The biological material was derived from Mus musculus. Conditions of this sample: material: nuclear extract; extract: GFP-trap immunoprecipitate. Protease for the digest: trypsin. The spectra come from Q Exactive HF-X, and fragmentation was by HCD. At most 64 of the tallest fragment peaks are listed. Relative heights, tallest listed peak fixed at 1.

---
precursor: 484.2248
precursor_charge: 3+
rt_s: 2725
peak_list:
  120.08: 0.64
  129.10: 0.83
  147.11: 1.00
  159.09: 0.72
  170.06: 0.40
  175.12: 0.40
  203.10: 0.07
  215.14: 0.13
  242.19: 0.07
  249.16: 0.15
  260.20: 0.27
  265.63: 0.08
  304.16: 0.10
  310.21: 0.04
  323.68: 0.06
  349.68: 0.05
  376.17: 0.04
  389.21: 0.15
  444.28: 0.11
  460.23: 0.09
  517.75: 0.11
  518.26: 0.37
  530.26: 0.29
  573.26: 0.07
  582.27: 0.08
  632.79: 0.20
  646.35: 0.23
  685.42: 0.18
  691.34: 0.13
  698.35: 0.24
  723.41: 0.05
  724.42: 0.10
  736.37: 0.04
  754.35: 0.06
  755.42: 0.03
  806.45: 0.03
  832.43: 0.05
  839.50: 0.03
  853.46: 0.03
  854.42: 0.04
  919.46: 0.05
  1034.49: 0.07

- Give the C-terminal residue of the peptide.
  Arginine (R)

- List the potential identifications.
  1. WTEDSWKEVDR (confident)

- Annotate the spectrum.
  m/z 175.12: y1
m/z 389.21: y3
m/z 518.26: y4
m/z 646.35: y5
m/z 323.68: y5^2
m/z 832.43: y6
m/z 919.46: y7
m/z 460.23: y7^2
m/z 1034.49: y8
m/z 517.75: y8^2
m/z 582.27: y9^2
m/z 632.79: y10^2
m/z 573.26: y9-H2O^2
m/z 159.09: immonium W

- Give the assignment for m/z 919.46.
  m/z 919.46 = y7; the last 7 residues (SWKEVDR), charge 1+.

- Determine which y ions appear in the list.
  y1, y3, y4, y5, y6, y7, y8, y9 and y10.

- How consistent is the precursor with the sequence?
  The theoretical value, m/z 484.2248, yields a relative error of +0.1 ppm.

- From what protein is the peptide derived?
  Poly(A)-specific ribonuclease PARN (Parn, Q8VDG3), residues 519 to 529.